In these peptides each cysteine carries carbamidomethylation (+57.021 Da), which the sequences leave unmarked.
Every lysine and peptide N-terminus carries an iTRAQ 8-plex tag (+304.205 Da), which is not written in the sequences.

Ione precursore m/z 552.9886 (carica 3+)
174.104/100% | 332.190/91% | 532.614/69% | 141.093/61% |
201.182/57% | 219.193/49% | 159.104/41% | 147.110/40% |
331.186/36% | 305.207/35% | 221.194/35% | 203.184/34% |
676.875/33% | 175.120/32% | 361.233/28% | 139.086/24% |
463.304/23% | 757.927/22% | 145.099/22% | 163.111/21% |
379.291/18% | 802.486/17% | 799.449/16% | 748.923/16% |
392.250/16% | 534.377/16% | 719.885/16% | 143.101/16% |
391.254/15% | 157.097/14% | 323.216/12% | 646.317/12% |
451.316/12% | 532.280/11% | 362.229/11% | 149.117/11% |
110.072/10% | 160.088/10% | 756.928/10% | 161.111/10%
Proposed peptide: SITQSDNKR, probable, 90%
Formula: C55[13C]14H121N21[15N]2O23
Theoretical neutral mass: 1655.9416 Da
Precursor error: +1.4 ppm
Share of listed intensity explained: 7%
Cleavages seen: 3 of 8
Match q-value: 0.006
What each peak is: [(175.120, "y1"), (361.233, "y3^2"), (392.250, "b1")]

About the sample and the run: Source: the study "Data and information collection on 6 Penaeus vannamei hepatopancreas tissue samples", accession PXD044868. Taxon: Penaeus vannamei. Sample details: material: hepatopancreas; treatment: white spot syndrome virus infection; time: 12 h post infection. Digested with trypsin. These spectra were measured on Q Exactive HF.